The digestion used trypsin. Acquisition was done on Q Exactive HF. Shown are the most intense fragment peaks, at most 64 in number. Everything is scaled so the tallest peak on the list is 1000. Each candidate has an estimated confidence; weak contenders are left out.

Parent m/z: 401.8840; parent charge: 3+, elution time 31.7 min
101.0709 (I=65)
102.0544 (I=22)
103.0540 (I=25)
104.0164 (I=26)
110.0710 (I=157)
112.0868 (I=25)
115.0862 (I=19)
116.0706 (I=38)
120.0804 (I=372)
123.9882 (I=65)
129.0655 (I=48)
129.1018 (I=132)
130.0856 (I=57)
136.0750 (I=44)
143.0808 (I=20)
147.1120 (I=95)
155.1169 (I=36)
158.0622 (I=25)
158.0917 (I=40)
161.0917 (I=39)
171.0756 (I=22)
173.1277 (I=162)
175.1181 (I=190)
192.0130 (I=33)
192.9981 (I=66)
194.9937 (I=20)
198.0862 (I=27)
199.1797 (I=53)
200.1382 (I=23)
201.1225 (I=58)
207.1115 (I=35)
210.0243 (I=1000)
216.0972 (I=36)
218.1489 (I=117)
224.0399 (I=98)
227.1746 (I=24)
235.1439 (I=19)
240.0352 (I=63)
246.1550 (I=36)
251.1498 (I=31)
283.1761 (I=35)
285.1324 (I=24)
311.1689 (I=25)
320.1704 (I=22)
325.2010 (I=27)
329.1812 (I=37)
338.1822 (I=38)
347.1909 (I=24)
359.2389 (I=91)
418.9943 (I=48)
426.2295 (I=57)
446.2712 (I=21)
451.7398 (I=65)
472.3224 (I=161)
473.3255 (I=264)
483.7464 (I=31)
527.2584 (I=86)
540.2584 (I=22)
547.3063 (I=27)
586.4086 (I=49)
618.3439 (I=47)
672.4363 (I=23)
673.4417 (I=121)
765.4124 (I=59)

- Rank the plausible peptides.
  * TSLHFASLEAK [very high, 99%]

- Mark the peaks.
  120.0804: immonium F, 110.0710: immonium H, 129.1018: y1-H2O, 218.1489: y2, 147.1120: y1, 451.7398: y8++, 765.4124: y7, 201.1225: y2-NH3, 130.0856: y1-NH3, 618.3439: y6, 161.0917: a2, 338.1822: SLH internal, 329.1812: y3-H2O, 547.3063: y5, 347.1909: y3, 200.1382: y2-H2O, 171.0756: b2-H2O, 102.0544: immonium E, 320.1704: SLH-H2O internal

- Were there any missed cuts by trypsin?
  Count: 0.

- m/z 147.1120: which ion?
  That's y1 at m/z 147.1120, in other words the last residue (K), charge 1+.

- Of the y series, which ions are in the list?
  y1, y2, y3, y5, y6, y7 and y8.